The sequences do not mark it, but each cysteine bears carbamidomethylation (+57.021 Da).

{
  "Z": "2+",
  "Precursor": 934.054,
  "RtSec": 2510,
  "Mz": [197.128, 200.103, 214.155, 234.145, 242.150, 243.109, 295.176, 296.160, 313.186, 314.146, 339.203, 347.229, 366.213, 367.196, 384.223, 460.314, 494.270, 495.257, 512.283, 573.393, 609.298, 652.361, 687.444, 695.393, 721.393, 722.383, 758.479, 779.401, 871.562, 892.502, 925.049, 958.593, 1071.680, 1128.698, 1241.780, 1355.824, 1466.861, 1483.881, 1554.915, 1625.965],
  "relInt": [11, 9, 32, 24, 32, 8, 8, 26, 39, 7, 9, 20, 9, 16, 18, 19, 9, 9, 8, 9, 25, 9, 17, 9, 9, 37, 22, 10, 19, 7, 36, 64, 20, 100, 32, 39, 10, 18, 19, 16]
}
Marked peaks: 234.15 = y2+; 347.23 = y3+; 460.31 = y4+; 573.39 = y5+; 687.44 = y6+; 758.48 = y7+; 871.56 = y8+; 958.59 = y9+; 1071.68 = y10+; 1128.70 = y11+; 1241.78 = y12+; 1355.82 = y13+; 1483.88 = y14+; 1554.92 = y15+; 1625.97 = y16+; 242.15 = b2+; 313.19 = b3+; 384.22 = b4+; 512.28 = b5+; 1466.86 = y14-NH3+; 295.18 = b3-H2O+; 296.16 = b3-NH3+; 366.21 = b4-H2O+; 367.20 = b4-NH3+; 494.27 = b5-H2O+; 495.26 = b5-NH3+; 609.30 = b6-NH3+; 721.39 = b7-H2O+; 722.38 = b7-NH3+; 779.40 = b8-NH3+; 214.16 = a2+; 925.05 = precursor-H2O++; 200.10 = internal AQ; 243.11 = internal QN; 314.15 = internal AQN
Call: QLAAQNLGISLANLLLSK - 99%
Calculated mass: 1866.0938 Da | From protein: Porphobilinogen deaminase (HMBS, P08397) | Protein positions: 328-345 | Species: Homo sapiens

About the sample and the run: In terms of species, the sample is from Homo sapiens. The sample: run type: fraction series; strain: Hep3B; material: cells; health: hepatocellular carcinoma; method: Q Exactive, data-dependent LC-MS/MS; fraction: fraction 23. These are HCD spectra.